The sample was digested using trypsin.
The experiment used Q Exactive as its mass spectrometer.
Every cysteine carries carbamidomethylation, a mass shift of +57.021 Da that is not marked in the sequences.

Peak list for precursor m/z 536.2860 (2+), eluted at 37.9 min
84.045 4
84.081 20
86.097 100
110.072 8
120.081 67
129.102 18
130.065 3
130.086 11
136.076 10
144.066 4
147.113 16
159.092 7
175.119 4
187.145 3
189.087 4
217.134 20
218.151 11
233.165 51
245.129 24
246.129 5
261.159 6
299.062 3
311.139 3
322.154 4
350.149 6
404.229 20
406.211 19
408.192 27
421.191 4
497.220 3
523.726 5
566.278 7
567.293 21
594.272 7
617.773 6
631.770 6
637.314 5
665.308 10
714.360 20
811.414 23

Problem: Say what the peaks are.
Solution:
147.11: y1
218.15: y2
404.23: y3
567.29: y4
714.36: y5
811.41: y6
406.21: y6++
261.16: b2
129.10: y1-H2O
130.09: y1-NH3
233.17: a2
217.13: FP-CO internal
245.13: FP internal
311.14: FY internal
322.15: YW-CO internal
350.15: YW internal
408.19: PFY internal
497.22: FYW internal
594.27: PFYW internal
665.31: PFYWA internal
84.08: immonium K-NH3
86.10: immonium L/I
120.08: immonium F
136.08: immonium Y
159.09: immonium W

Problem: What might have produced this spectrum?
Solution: IFPFYWAK
Probability correct: 99%

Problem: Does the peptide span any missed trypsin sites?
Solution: No.

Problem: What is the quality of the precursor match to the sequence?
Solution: m/z (calc) = 536.2867; error = -1.4 ppm.

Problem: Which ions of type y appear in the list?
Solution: y1, y2, y3, y4, y5 and y6.